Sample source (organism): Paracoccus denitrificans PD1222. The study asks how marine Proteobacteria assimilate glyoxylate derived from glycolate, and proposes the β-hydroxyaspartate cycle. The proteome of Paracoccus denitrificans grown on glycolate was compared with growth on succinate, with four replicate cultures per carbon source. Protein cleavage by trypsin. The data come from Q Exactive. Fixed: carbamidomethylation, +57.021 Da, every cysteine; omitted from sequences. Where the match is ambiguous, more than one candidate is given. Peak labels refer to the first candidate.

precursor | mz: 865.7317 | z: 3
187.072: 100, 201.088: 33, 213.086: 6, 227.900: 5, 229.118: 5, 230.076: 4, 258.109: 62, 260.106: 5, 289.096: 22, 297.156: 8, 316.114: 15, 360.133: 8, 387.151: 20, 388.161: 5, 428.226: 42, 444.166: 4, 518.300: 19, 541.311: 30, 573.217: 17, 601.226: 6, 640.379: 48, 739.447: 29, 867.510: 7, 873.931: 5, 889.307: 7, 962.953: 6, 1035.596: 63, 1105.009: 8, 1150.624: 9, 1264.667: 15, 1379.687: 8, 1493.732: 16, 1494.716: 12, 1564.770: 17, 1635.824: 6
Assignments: y4 at 428.226 | y5 +I at 541.311 | y6 +V at 640.379 | y7 +V at 739.447 | y8 +Q at 867.510 | y10 +PA at 1035.596 | y10²⁺ at 518.300 | y11 +D at 1150.624 | y12 +N at 1264.667 | y13 +D at 1379.687 | y14 +N at 1493.732 | y15 +A at 1564.770 | y16 +A at 1635.824 | b2 +DA at 187.072 | b3 +A at 258.109 | b4 +E at 387.151 | b6 +GE at 573.217 | y17-NH3²⁺ at 873.931 | int AE at 201.088 | int DP at 213.086 | int EV at 229.118 | int ND at 230.076 | int VC at 260.106 | int CQ at 289.096 | int PAQ at 297.156 | int EGE at 316.114 | int CQA at 360.133
Call: DAAEGEVCQAANDNDPAQVVISGHK (confident)
Modifications: only the fixed ones | Molecular formula: C105H167N33O42S | Monoisotopic mass: 2594.1667 Da | Precursor error: +2.5 ppm | Protein's organism: Paracoccus denitrificans | Precursor neutral mass: 2594.173 Da